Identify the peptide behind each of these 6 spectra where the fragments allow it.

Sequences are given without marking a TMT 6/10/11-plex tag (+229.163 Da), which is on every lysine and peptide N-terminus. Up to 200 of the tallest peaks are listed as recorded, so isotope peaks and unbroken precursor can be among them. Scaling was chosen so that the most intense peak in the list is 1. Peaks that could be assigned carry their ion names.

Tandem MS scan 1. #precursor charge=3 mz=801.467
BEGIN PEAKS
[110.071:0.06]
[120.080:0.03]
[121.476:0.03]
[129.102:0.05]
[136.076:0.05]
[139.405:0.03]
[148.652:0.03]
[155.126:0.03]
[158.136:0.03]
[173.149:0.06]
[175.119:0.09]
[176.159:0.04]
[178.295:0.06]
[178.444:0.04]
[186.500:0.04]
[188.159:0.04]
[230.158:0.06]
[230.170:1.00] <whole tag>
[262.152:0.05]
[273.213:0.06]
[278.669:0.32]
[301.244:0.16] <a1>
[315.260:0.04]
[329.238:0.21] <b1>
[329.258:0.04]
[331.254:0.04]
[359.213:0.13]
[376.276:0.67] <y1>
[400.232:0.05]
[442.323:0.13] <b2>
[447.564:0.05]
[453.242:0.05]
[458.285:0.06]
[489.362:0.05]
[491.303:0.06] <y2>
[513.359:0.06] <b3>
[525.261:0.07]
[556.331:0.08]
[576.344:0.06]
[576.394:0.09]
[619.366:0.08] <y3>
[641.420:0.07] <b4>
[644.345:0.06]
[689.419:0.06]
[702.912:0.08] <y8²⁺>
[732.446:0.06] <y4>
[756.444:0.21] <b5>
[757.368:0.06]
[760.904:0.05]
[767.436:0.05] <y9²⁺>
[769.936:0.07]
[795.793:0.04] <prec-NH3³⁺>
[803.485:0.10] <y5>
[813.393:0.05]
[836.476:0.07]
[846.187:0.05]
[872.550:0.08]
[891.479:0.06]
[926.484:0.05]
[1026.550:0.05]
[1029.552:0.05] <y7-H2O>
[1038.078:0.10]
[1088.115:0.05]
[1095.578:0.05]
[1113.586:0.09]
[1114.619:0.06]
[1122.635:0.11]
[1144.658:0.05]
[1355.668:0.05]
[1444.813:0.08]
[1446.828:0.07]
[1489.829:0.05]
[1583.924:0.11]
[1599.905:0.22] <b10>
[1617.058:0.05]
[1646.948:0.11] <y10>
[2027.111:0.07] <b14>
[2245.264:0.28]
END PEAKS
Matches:
1) VLAQDLEKEDALQDK (prob. 98%)
Chemical formula: C97[13C]12H183N22[15N]3O34 | Theoretical neutral mass: 2401.3673 Da | Explained intensity: 47%

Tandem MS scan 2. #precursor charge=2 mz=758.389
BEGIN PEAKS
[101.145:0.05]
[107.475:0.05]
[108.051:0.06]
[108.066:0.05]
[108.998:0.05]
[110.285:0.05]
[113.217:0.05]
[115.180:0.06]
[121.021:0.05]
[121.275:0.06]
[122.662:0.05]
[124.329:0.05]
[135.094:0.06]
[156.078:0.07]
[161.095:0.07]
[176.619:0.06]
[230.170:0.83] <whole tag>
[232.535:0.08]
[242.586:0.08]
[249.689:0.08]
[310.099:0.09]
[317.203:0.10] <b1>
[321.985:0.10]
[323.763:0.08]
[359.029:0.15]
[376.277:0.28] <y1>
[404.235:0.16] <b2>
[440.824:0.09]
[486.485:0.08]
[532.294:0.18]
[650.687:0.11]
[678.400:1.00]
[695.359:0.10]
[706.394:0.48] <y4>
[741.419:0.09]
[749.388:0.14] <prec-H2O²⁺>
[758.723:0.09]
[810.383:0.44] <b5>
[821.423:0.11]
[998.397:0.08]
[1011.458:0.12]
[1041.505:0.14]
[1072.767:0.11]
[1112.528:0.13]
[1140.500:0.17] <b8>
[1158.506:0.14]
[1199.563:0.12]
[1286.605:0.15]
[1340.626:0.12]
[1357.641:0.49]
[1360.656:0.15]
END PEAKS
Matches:
1) SSENYQDSK (prob. 35%)

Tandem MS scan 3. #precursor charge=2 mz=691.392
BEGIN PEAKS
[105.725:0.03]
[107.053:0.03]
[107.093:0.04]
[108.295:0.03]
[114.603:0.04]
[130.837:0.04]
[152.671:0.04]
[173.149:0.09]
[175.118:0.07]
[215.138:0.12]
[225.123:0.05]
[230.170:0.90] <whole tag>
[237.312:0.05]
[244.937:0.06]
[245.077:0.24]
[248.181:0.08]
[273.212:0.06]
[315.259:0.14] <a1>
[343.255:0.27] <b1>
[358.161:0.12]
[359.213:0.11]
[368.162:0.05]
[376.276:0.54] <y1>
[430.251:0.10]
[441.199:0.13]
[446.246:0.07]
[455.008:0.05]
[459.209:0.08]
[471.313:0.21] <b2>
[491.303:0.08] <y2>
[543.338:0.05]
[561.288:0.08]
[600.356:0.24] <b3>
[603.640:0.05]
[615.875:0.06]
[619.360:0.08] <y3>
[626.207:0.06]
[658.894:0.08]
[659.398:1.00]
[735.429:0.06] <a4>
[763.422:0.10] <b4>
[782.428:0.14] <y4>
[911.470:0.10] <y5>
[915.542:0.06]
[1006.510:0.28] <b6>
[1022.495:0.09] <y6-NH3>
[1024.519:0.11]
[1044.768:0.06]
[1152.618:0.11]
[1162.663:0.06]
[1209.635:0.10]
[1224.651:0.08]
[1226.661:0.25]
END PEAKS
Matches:
1) LQEYQDK (prob. 95%)
Chemical formula: C56[13C]8H102N12[15N]2O19 | Theoretical neutral mass: 1380.7655 Da | Explained intensity: 45%

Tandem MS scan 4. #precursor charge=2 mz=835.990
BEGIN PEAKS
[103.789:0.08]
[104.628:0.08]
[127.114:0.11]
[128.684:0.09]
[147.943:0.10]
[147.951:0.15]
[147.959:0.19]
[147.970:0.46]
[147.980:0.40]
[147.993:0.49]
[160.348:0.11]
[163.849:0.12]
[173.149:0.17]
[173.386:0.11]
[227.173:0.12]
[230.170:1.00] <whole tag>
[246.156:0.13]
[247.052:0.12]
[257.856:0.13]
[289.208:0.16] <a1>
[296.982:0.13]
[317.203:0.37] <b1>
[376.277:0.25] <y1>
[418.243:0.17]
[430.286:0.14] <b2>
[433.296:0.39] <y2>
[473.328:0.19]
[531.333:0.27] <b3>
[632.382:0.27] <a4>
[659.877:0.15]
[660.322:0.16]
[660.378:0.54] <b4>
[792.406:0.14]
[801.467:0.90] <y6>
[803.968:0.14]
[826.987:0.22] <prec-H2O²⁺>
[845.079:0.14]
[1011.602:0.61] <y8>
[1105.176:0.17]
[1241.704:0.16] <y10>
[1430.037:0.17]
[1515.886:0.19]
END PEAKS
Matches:
1) SITEPLPAAEGK (prob. 95%)
Chemical formula: C69[13C]8H129N15[15N]2O23 | Theoretical neutral mass: 1669.9656 Da | Explained intensity: 52%

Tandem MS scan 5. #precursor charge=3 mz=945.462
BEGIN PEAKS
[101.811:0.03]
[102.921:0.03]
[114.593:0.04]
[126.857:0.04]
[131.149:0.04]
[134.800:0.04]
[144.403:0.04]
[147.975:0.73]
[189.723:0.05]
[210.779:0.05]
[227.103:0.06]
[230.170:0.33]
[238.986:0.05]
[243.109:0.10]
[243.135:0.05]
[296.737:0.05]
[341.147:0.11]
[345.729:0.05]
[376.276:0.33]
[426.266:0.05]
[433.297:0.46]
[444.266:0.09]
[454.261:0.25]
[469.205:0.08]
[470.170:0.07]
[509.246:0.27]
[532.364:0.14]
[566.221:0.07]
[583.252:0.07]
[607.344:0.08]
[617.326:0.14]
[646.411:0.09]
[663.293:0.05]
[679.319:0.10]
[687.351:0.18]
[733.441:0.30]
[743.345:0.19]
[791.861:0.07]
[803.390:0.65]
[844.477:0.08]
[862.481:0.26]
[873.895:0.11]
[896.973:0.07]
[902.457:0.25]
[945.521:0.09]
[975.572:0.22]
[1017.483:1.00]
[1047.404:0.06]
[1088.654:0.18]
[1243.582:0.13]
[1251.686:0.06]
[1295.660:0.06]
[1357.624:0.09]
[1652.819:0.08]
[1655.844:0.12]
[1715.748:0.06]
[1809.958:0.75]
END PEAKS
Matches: unassigned

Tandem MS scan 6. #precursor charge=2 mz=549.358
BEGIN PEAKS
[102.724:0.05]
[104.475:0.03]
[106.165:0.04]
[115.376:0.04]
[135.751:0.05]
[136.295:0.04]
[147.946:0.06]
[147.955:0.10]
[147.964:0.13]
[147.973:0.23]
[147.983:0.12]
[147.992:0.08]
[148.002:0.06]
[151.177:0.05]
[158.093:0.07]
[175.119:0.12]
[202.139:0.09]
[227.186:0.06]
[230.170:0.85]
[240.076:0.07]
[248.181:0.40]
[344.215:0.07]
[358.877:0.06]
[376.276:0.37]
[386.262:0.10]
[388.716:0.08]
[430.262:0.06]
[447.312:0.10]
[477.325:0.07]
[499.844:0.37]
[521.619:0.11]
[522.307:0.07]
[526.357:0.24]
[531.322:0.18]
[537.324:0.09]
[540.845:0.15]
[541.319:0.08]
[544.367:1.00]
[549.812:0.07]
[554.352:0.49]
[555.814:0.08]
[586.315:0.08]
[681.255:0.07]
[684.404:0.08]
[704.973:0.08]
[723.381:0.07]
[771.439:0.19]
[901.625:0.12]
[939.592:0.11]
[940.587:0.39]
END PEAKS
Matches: unidentified

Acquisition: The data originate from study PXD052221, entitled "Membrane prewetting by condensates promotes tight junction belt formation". The sample analysed here came from Canis lupus familiaris. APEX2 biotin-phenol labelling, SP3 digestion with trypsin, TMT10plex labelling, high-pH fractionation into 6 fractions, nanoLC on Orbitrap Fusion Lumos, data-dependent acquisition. Cleaved with trypsin. The peptides were measured on Orbitrap Fusion Lumos.